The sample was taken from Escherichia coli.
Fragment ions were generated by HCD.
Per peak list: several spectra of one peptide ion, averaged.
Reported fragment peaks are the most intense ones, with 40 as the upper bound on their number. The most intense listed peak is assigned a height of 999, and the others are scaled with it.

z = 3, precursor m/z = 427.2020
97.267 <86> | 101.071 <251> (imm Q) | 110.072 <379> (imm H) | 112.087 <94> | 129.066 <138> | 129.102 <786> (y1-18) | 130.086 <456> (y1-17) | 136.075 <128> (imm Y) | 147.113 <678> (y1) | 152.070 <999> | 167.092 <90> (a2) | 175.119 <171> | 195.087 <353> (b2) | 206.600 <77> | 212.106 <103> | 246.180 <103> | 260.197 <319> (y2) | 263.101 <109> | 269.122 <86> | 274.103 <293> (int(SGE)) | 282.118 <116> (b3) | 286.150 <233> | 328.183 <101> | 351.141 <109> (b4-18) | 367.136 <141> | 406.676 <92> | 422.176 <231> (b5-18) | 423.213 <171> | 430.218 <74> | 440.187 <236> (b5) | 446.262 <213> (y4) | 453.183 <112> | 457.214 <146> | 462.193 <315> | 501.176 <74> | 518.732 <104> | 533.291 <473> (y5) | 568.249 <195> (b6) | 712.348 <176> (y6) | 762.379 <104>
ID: GHSSAQY[Oxidation]SGEIK
Estimated confidence: near certain, 99%
Lower-ranked matches: -
Share of listed intensity explained: 60% | Bonds covered: 8 of 11 | From protein: Inhibitor of g-type lysozyme (pliG, P76002) | Location: 34-45 | Taxon: Escherichia coli